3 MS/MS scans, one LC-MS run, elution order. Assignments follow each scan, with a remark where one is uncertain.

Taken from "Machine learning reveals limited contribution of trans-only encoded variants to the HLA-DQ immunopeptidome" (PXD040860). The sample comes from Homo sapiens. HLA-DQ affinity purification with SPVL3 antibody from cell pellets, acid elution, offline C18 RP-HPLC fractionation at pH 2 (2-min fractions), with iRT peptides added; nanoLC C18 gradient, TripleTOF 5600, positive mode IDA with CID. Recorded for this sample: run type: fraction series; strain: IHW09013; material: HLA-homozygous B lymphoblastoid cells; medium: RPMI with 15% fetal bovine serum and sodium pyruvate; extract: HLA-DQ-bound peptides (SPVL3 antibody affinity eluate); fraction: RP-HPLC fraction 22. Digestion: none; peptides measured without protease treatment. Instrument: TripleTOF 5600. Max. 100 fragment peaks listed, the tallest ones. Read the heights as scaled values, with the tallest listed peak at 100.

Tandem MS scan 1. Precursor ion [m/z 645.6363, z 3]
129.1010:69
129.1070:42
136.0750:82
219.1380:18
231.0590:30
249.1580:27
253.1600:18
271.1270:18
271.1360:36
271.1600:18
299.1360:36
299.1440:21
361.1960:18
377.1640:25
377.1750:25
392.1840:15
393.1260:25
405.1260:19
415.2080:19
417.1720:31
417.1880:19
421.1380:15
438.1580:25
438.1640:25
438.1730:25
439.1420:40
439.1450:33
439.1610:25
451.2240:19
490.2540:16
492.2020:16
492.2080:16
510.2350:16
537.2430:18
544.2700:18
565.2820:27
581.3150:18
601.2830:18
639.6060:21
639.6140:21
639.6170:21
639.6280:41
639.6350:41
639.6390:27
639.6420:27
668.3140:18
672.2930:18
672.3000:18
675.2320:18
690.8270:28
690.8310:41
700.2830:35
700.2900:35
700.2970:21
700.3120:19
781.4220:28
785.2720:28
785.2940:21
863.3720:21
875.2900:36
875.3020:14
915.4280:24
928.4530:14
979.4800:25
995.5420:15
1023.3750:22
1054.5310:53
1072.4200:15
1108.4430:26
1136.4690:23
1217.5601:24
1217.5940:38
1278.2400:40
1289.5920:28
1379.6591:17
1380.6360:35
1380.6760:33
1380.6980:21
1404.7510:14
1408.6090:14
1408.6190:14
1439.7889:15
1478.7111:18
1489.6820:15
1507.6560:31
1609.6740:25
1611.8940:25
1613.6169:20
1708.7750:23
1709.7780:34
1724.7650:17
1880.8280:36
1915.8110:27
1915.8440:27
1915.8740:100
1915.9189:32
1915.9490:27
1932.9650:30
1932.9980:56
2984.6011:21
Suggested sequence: QPDDVYYCGIKYIKDD
Estimated confidence: fairly high, 90%
Mods: none | Explained intensity: 22% | Organism: Homo sapiens | Precursor neutral mass: 1933.887 Da
Peak labels: {"136.0750": "immonium Y", "231.0590": "y2-H2O", "377.1640": "y3", "438.1640": "b4-H2O", "439.1450": "b4-NH3", "490.2540": "y4", "537.2430": "b5-H2O", "639.6280": "precursor-H2O^3", "690.8270": "y11^2", "700.2970": "b6-H2O", "781.4220": "y6", "863.3720": "b7-H2O", "1023.3750": "b9-H2O", "1054.5310": "y9", "1136.4690": "b10-H2O", "1217.5940": "y10", "1380.6360": "y11", "1709.7780": "y14"}

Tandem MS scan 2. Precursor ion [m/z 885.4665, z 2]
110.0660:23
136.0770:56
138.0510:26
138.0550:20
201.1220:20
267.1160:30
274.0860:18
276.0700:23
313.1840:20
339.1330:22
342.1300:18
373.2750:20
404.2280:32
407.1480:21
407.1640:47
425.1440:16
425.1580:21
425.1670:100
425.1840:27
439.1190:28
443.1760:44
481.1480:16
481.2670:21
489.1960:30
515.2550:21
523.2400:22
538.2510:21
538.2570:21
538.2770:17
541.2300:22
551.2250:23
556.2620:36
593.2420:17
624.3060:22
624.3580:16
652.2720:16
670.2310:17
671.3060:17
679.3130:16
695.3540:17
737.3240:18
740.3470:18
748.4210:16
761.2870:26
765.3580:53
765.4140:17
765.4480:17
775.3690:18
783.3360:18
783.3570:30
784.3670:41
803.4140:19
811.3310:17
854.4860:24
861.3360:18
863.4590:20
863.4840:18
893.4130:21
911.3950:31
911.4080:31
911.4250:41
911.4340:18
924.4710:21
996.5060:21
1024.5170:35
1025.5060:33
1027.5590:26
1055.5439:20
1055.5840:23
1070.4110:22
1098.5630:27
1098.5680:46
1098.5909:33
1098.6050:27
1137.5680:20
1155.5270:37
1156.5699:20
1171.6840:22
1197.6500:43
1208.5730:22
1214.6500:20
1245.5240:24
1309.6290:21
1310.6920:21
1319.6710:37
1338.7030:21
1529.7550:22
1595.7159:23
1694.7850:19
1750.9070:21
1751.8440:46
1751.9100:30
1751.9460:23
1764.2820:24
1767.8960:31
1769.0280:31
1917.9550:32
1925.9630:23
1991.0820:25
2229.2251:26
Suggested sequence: LFYAEATPMLKTLSNA
Estimated confidence: low, 45%
Precursor neutral mass: 1768.918 Da
Peak labels: {"136.0770": "immonium Y", "404.2280": "y4", "538.2770": "y10^2", "624.3060": "b5", "695.3540": "b6", "893.4130": "b8", "1024.5170": "b9", "1025.5060": "b9 iso1", "1137.5680": "b10"}

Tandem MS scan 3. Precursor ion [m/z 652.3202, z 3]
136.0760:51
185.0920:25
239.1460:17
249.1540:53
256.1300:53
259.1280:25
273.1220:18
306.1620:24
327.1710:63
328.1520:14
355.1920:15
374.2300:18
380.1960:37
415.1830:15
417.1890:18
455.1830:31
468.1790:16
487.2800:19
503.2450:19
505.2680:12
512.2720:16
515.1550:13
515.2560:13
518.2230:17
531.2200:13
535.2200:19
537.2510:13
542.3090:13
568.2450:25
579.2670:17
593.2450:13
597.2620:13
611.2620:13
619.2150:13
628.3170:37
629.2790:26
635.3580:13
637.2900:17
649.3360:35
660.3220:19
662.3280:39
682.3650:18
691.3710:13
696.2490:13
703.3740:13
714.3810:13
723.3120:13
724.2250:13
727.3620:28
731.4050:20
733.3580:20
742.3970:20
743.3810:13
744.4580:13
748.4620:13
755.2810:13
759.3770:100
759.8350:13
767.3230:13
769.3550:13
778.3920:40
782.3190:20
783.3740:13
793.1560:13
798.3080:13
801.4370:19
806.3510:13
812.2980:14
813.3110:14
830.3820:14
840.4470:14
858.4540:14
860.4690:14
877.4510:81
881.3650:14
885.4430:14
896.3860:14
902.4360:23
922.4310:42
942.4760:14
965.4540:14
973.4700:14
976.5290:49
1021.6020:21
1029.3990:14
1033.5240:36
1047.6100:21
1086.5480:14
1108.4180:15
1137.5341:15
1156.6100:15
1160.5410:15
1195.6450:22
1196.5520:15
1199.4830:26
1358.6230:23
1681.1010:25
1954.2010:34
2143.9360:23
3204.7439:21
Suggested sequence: ANTVLSGGTTMYPGIADRM
Estimated confidence: high, 99%
Mods: none | Explained intensity: 24% | Precursor neutral mass: 1953.939 Da
Peak labels: {"136.0760": "immonium Y", "306.1620": "y2", "380.1960": "y7^2", "518.2230": "y9-H2O^2", "628.3170": "y11^2", "662.3280": "y6", "682.3650": "b8-H2O", "759.3770": "y7", "783.3740": "b9-H2O", "801.4370": "b9", "885.4430": "y17^2", "902.4360": "b10", "922.4310": "y8", "942.4760": "y18^2", "1033.5240": "b11", "1137.5341": "y10-NH3", "1196.5520": "b12"}